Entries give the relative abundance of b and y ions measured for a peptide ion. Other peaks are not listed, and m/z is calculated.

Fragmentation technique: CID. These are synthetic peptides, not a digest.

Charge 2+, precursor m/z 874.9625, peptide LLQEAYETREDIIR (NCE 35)
288.203 [0.026] [y2] 355.234 [0.024] [b3] 401.287 [0.691] [y3] 451.756 [0.088] [y7^2+] 484.277 [0.028] [b4]
516.278 [0.203] [y8^2+] 516.314 [0.203] [y4] 552.788 [0.017] [b9^2+] 555.314 [0.028] [b5] 597.809 [0.033] [y9^2+]
617.309 [0.005] [b10^2+] 633.328 [0.496] [y10^2+] 645.357 [0.097] [y5] 674.823 [0.024] [b11^2+] 697.849 [0.045] [y11^2+]
718.377 [0.029] [b6] 731.365 [0.015] [b12^2+] 761.878 [0.096] [y12^2+] 787.907 [0.013] [b13^2+] 801.458 [0.044] [y6]
818.420 [0.074] [y13^2+] 847.420 [0.060] [b7] 902.505 [0.178] [y7] 948.467 [0.009] [b8] 1031.548 [0.032] [y8]
1104.568 [0.066] [b9] 1194.611 [0.031] [y9] 1233.611 [0.162] [b10] 1265.648 [0.028] [y10] 1348.638 [1.000] [b11]
1394.691 [0.016] [y11] 1461.722 [0.144] [b12] 1522.750 [0.003] [y12] 1574.806 [0.238] [b13] 1635.834 [0.001] [y13]

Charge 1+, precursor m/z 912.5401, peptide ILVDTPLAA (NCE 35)
274.176 [0.001] [y3] 326.244 [0.003] [b3] 371.229 [0.354] [y4] 441.271 [0.015] [b4] 472.277 [0.046] [y5]
542.318 [0.142] [b5] 587.304 [0.038] [y6] 639.371 [0.027] [b6] 686.372 [0.049] [y7] 752.455 [0.192] [b7]
799.456 [0.001] [y8] 823.492 [1.000] [b8]

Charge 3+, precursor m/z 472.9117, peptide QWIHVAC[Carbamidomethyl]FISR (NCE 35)
175.119 [0.073] [y1] 188.121 [0.053] [y3^2+] 261.655 [0.149] [y4^2+] 262.151 [0.637] [y2] 283.148 [0.018] [b4^2+]
315.145 [0.063] [b2] 332.682 [0.120] [b5^2+] 341.671 [0.697] [y5^2+] 368.200 [0.169] [b6^2+] 375.235 [0.808] [y3]
377.189 [0.201] [y6^2+] 426.723 [0.600] [y7^2+] 428.229 [0.090] [b3] 448.216 [0.168] [b7^2+] 495.253 [0.250] [y8^2+]
521.750 [0.042] [b8^2+] 522.303 [0.957] [y4] 551.795 [0.417] [y9^2+] 565.288 [0.086] [b4] 578.292 [0.053] [b9^2+]
621.808 [0.017] [b10^2+] 644.835 [0.107] [y10^2+] 664.357 [0.029] [b5] 682.334 [1.000] [y5] 735.394 [0.070] [b6]
753.371 [0.502] [y6] 852.440 [0.073] [y7] 895.424 [0.014] [b7] 989.499 [0.002] [y8] 1042.493 [0.005] [b8]

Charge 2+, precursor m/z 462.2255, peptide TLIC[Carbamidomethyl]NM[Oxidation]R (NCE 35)
175.119 [0.009] [y1] 215.139 [0.368] [b2] 298.618 [0.006] [y4^2+] 322.154 [0.013] [y2] 328.223 [0.100] [b3]
355.160 [0.681] [y5^2+] 411.702 [0.057] [y6^2+] 436.197 [0.109] [y3] 488.254 [0.031] [b4] 596.228 [0.542] [y4]
602.297 [0.007] [b5] 709.312 [1.000] [y5] 749.332 [0.009] [b6] 822.396 [0.004] [y6]

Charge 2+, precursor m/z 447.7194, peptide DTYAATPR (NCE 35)
175.119 [0.018] [y1] 217.082 [0.296] [b2] 258.150 [0.003] [y5^2+] 272.172 [0.267] [y2] 339.682 [0.455] [y6^2+]
373.219 [0.772] [y3] 380.145 [0.393] [b3] 390.206 [0.067] [y7^2+] 444.257 [0.010] [y4] 451.182 [0.009] [b4]
515.294 [1.000] [y5] 522.219 [0.468] [b5] 623.267 [0.145] [b6] 678.357 [0.895] [y6] 720.320 [0.003] [b7]

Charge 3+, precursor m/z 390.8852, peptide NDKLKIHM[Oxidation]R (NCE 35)
175.119 [0.095] [y1] 179.590 [0.001] [b3^2+] 230.077 [0.354] [b2] 230.110 [0.354] [y3^2+] 236.132 [0.005] [b4^2+]
286.652 [0.363] [y4^2+] 300.179 [0.019] [b5^2+] 322.154 [0.138] [y2] 350.700 [0.197] [y5^2+] 356.721 [0.190] [b6^2+]
358.172 [0.725] [b3] 407.242 [0.523] [y6^2+] 425.251 [0.080] [b7^2+] 459.213 [0.299] [y3] 471.256 [0.860] [b4]
471.289 [0.860] [y7^2+] 498.768 [0.038] [b8^2+] 528.803 [1.000] [y8^2+] 572.297 [0.148] [y4] 599.351 [0.088] [b5]
700.392 [0.027] [y5] 712.435 [0.030] [b6] 813.476 [0.015] [y6] 849.494 [0.002] [b7]

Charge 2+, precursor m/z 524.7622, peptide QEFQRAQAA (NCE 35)
161.092 [0.041] [y2] 258.108 [0.031] [b2] 289.151 [0.013] [y3] 360.188 [0.012] [y4] 380.690 [0.011] [b6^2+]
396.212 [0.024] [y7^2+] 405.177 [0.016] [b3] 444.720 [0.742] [b7^2+] 460.733 [0.062] [y8^2+] 480.238 [0.885] [b8^2+]
516.289 [1.000] [y5] 533.235 [0.007] [b4] 644.347 [0.015] [y6] 689.337 [0.004] [b5] 760.374 [0.057] [b6]
791.416 [0.146] [y7] 888.432 [0.095] [b7] 920.458 [0.148] [y8] 959.469 [0.011] [b8]

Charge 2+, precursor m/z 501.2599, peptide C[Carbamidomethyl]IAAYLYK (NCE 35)
147.113 [0.007] [y1] 274.122 [0.206] [b2] 293.665 [0.001] [y4^2+] 310.176 [0.045] [y2] 329.184 [0.002] [y5^2+]
345.159 [0.086] [b3] 364.703 [0.008] [y6^2+] 416.196 [0.025] [b4] 421.245 [0.003] [y7^2+] 423.260 [0.039] [y3]
579.260 [0.011] [b5] 586.324 [0.092] [y4] 657.361 [0.149] [y5] 692.344 [0.021] [b6] 728.398 [1.000] [y6]
841.482 [0.012] [y7] 855.407 [0.025] [b7]

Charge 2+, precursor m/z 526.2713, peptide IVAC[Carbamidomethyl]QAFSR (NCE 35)
175.119 [0.015] [y1] 213.160 [0.237] [b2] 240.632 [0.001] [y4^2+] 262.151 [0.080] [y2] 284.197 [0.054] [b3]
304.661 [0.001] [y5^2+] 384.677 [0.031] [y6^2+] 409.219 [0.118] [y3] 420.195 [0.258] [y7^2+] 444.228 [0.032] [b4]
469.729 [0.052] [y8^2+] 480.257 [0.110] [y4] 572.286 [0.034] [b5] 608.315 [0.145] [y5] 643.323 [0.055] [b6]
768.346 [0.185] [y6] 790.392 [0.048] [b7] 839.383 [1.000] [y7] 877.424 [0.018] [b8] 938.451 [0.051] [y8]

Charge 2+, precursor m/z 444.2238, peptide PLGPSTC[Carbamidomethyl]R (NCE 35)
175.119 [0.007] [y1] 211.144 [0.193] [b2] 262.118 [0.001] [y4^2+] 268.166 [0.097] [b3] 310.645 [0.023] [y5^2+]
335.150 [0.007] [y2] 339.155 [0.031] [y6^2+] 365.218 [0.003] [b4] 395.697 [0.038] [y7^2+] 436.197 [0.024] [y3]
452.250 [0.002] [b5] 523.229 [0.020] [y4] 553.298 [0.001] [b6] 620.282 [0.184] [y5] 677.304 [1.000] [y6]
713.329 [0.005] [b7] 790.388 [0.085] [y7]

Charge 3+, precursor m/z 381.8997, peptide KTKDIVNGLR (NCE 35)
173.116 [0.024] [y3^2+] 175.119 [0.056] [y1] 230.137 [0.081] [y4^2+] 230.150 [0.081] [b2] 237.140 [0.011] [b4^2+]
279.672 [0.086] [y5^2+] 288.203 [0.046] [y2] 293.682 [0.033] [b5^2+] 336.214 [0.037] [y6^2+] 343.216 [0.267] [b6^2+]
345.224 [0.330] [y3] 358.245 [0.022] [b3] 400.237 [0.012] [b7^2+] 428.748 [0.012] [b8^2+] 457.775 [0.120] [y8^2+]
459.267 [1.000] [y4] 473.272 [0.033] [b4] 485.290 [0.011] [b9^2+] 508.298 [0.534] [y9^2+] 558.336 [0.088] [y5]
586.356 [0.038] [b5] 671.420 [0.025] [y6] 685.424 [0.026] [b6] 786.447 [0.044] [y7] 799.467 [0.001] [b7]
856.489 [0.001] [b8]

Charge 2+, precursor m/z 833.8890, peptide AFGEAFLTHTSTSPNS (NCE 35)
276.134 [0.003] [b3] 317.146 [0.513] [y3] 404.178 [0.240] [y4] 405.177 [0.053] [b4] 466.209 [0.002] [y9^2+]
476.214 [0.046] [b5] 505.225 [0.051] [y5] 592.257 [0.046] [y6] 596.286 [0.010] [y11^2+] 623.282 [0.080] [b6]
632.304 [0.014] [b12^2+] 675.820 [0.021] [b13^2+] 693.305 [0.097] [y7] 696.326 [0.013] [y13^2+] 724.346 [0.076] [b14^2+]
724.836 [0.076] [y14^2+] 736.366 [0.119] [b7] 781.368 [0.247] [b15^2+] 798.370 [0.042] [y15^2+] 837.414 [0.007] [b8]
931.412 [0.285] [y9] 974.473 [0.107] [b9] 1044.496 [0.230] [y10] 1075.521 [0.125] [b10] 1162.553 [0.179] [b11]
1191.564 [0.177] [y11] 1262.601 [0.096] [y12] 1263.600 [0.503] [b12] 1350.632 [1.000] [b13] 1391.644 [0.003] [y13]
1447.685 [0.014] [b14] 1448.665 [0.016] [y14]

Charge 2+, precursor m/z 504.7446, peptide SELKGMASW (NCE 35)
205.097 [0.561] [y1] 217.082 [0.473] [b2] 258.145 [0.005] [b5^2+] 292.129 [0.569] [y2] 330.166 [0.167] [b3]
340.165 [0.003] [y6^2+] 359.184 [0.015] [b7^2+] 363.166 [0.206] [y3] 396.707 [0.032] [y7^2+] 402.700 [0.034] [b8^2+]
458.261 [0.106] [b4] 461.229 [0.018] [y8^2+] 494.207 [0.016] [y4] 515.282 [0.023] [b5] 551.228 [0.171] [y5]
646.323 [0.422] [b6] 679.323 [0.321] [y6] 717.360 [0.700] [b7] 792.407 [0.968] [y7] 804.392 [1.000] [b8]
921.450 [0.004] [y8]